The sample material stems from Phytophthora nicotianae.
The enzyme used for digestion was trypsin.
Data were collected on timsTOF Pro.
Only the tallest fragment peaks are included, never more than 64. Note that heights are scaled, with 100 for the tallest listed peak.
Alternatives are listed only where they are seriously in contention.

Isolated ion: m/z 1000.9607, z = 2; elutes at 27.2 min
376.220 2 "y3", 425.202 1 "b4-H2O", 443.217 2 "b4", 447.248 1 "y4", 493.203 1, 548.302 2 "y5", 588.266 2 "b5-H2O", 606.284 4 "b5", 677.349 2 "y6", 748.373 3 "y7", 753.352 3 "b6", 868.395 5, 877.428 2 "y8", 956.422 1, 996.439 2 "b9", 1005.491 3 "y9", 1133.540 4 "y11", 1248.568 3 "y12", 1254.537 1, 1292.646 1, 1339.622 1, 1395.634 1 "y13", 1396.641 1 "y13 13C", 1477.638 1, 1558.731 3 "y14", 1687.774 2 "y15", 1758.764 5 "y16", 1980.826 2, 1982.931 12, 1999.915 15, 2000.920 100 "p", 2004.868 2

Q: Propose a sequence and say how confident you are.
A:
1) EIAEYFN[+0.9840]GAQEAETATQK, secure, 99%